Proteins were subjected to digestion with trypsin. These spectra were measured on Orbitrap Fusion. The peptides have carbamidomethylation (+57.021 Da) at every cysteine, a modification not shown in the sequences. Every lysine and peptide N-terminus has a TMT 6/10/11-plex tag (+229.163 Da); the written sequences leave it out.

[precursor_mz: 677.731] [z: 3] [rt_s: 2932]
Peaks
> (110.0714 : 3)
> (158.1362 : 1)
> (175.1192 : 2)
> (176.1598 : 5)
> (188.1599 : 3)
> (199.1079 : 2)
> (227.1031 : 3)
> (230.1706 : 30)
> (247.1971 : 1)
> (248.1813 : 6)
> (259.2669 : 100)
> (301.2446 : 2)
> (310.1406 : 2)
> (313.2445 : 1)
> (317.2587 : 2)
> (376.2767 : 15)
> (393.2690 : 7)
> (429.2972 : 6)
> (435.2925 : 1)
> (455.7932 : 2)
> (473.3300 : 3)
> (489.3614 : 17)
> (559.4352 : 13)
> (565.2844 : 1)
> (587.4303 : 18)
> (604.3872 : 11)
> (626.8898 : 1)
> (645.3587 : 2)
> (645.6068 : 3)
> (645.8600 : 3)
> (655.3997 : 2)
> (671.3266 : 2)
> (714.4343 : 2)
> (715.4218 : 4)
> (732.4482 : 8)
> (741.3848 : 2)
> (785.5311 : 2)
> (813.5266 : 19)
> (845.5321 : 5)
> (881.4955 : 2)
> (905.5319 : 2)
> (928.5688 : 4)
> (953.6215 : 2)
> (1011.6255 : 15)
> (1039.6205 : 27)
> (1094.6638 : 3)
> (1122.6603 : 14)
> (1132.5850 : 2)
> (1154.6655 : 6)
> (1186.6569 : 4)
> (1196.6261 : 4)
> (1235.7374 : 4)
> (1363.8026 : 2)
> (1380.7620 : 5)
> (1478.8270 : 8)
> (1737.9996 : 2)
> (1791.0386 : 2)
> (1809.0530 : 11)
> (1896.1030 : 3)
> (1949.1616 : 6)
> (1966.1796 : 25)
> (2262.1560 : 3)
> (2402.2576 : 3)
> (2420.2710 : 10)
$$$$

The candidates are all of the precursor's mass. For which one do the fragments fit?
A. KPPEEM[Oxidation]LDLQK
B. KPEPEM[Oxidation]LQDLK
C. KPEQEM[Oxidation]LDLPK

B = KPEPEM[Oxidation]LQDLK.

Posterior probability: 99%
Interpreted peaks:
376.28: y1
489.36: y2
604.39: y3
732.45: y4
845.53: y5
587.43: b1
813.53: b3
455.79: b4 2+
1039.62: b5
1186.66: b6
714.43: y4-H2O
715.42: y4-NH3
928.57: y6-CH4SO
1154.67: y8-CH4SO
1380.76: y10-CH4SO
1122.66: b6-CH4SO
1235.74: b7-CH4SO
1363.80: b8-CH4SO
1478.83: b9-CH4SO
559.44: a1
785.53: a3
1011.63: a5
230.17: intact tag